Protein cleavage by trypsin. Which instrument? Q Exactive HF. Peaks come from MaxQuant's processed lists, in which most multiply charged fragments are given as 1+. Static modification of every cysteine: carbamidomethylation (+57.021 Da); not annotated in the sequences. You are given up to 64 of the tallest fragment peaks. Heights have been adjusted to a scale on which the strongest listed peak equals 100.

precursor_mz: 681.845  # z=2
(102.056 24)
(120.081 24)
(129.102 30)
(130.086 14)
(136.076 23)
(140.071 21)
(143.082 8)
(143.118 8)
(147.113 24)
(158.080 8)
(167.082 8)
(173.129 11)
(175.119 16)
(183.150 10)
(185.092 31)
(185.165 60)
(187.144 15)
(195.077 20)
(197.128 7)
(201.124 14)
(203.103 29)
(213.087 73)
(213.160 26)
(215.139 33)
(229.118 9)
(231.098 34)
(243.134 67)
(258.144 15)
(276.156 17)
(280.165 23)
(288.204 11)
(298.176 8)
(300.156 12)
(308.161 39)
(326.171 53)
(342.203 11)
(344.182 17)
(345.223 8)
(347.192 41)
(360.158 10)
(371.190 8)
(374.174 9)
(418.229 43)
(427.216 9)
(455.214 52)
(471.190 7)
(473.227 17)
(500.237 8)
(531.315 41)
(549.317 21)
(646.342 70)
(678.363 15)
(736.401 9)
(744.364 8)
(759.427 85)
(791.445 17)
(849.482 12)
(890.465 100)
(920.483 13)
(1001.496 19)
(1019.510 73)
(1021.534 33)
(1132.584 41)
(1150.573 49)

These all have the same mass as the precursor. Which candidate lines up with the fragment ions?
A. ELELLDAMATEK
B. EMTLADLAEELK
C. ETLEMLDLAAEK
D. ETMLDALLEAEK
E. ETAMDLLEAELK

C = ETLEMLDLAAEK. Matching b and y ions: 3 for A, 1 for B, 13 for C, 5 for D and 3 for E.

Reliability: firm
Annotated peaks: {"147.113": "y1", "276.156": "y2", "347.192": "y3", "418.229": "y4", "531.315": "y5", "646.342": "y6", "759.427": "y7", "890.465": "y8", "1019.510": "y9", "1132.584": "y10", "231.098": "b2", "344.182": "b3", "473.227": "b4", "129.102": "y1-H2O", "130.086": "y1-NH3", "258.144": "y2-H2O", "1001.496": "y9-H2O", "213.087": "b2-H2O", "326.171": "b3-H2O", "455.214": "b4-H2O", "102.056": "a1", "203.103": "a2", "143.082": "internal AA", "187.144": "internal TL-CO", "197.128": "internal TL-H2O", "201.124": "internal LD-CO", "215.139": "internal TL", "229.118": "internal LD", "243.134": "internal LE", "300.156": "internal DLA", "342.203": "internal LDL", "360.158": "internal MLD", "371.190": "internal DLAA", "374.174": "internal LEM"}